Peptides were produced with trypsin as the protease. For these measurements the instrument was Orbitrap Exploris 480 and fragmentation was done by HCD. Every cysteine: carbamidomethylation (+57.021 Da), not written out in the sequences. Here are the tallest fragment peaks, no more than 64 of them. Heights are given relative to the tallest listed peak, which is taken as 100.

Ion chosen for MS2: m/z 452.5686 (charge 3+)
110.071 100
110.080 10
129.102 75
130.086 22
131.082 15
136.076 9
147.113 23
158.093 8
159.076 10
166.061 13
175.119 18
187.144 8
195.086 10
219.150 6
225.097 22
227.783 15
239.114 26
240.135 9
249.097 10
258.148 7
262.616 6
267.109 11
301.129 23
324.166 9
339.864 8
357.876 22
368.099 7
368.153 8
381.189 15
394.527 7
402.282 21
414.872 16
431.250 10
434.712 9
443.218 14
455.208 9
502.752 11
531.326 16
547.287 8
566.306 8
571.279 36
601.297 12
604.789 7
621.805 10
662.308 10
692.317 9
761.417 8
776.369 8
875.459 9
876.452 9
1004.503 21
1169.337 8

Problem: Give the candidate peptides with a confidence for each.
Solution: ITHENTEEKVR [99%]

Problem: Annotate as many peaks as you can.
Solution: y1 at 175.119, y3 at 402.282, y4 at 531.326, y6 at 761.417, y7 at 875.459, y8 at 1004.503, y8²⁺ at 502.752, y9²⁺ at 571.279, y9³⁺ at 381.189, y10²⁺ at 621.805, y10³⁺ at 414.872, y1-NH3 at 158.093, a2 at 187.144, H immonium at 110.071